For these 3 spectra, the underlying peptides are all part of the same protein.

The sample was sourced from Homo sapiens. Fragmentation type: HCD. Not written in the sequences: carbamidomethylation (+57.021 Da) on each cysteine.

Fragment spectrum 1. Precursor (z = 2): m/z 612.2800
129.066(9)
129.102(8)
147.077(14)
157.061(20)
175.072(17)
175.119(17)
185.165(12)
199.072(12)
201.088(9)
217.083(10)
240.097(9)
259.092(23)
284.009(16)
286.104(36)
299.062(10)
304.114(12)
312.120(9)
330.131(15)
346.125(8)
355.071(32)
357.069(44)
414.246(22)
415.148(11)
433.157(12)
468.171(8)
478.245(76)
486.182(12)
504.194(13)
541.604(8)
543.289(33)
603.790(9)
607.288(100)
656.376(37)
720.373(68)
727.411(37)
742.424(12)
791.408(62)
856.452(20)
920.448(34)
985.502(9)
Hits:
#1 SSEEALEGM(ox)VR (90%)
Ions assigned: a2 at 147.077 | b2-H2O at 157.061 | b2 at 175.072 | y1 at 175.119 | SE-H2O internal at 199.072 | EA internal at 201.088 | SE internal at 217.083 | EE internal at 259.092 | b3-H2O at 286.104 | b3 at 304.114 | EEA-H2O internal at 312.120 | EEA internal at 330.131 | SEE internal at 346.125 | y4-CH4SO at 414.246 | b4-H2O at 415.148 | b4 at 433.157 | y4 at 478.245 | b5-H2O at 486.182 | b5 at 504.194 | y5-CH4SO at 543.289 | y5 at 607.288 | y6-CH4SO at 656.376 | y6 at 720.373 | y7-CH4SO at 727.411 | y7 at 791.408 | y8-CH4SO at 856.452 | y8 at 920.448 | y9-CH4SO at 985.502

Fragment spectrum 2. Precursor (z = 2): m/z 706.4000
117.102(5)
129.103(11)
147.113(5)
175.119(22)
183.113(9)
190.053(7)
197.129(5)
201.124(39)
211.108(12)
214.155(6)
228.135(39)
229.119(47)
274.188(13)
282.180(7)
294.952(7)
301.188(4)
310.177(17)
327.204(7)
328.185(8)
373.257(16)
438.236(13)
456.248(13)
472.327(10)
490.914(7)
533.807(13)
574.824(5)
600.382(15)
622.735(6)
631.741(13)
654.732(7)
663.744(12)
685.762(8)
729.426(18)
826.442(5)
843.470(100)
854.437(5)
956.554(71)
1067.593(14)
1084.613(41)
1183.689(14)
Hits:
#1 EVVQINEQVVVR (99%)
Ions assigned: y1 at 175.119 | a2 at 201.124 | b2-H2O at 211.108 | VQ internal at 228.135 | b2 at 229.119 | y2 at 274.188 | b3-H2O at 310.177 | VVQ internal at 327.204 | b3 at 328.185 | y3 at 373.257 | b4-H2O at 438.236 | b4 at 456.248 | y4 at 472.327 | y9-H2O^2 at 533.807 | y5 at 600.382 | y6 at 729.426 | y7-NH3 at 826.442 | y7 at 843.470 | y8 at 956.554 | y9-NH3 at 1067.593 | y9 at 1084.613 | y10 at 1183.689

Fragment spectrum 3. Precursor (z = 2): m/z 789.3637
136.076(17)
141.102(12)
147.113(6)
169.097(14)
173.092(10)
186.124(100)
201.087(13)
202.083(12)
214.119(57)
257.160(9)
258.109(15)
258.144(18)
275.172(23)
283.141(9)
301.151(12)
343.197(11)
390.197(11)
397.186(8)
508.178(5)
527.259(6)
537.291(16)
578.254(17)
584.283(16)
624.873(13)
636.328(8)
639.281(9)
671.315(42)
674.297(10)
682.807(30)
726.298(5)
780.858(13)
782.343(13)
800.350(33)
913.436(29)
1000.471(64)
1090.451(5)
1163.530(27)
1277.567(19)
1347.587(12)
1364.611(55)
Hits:
#1 NVSNYSLESGHDQK (99%)
Ions assigned: immonium Y at 136.076 | y1 at 147.113 | a2 at 186.124 | SN internal at 202.083 | b2 at 214.119 | y2-H2O at 257.160 | y2-NH3 at 258.144 | y2 at 275.172 | b3-H2O at 283.141 | b3 at 301.151 | y3 at 390.197 | b4-H2O at 397.186 | y4 at 527.259 | b5 at 578.254 | y5 at 584.283 | y6 at 671.315 | y12-NH3^2 at 674.297 | y12^2 at 682.807 | p-NH3^2 at 780.858 | y7-H2O at 782.343 | y7 at 800.350 | y8 at 913.436 | y9 at 1000.471 | y10 at 1163.530 | y11 at 1277.567 | y12-NH3 at 1347.587 | y12 at 1364.611

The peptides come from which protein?
Connector enhancer of kinase suppressor of ras 1 (CNKSR1, Q969H4).

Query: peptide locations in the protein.
EVVQINEQVVVR (242-253), NVSNYSLESGHDQK (452-465), SSEEALEGMVR (572-582).

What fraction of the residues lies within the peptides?
37 of 720 residues covered (5%).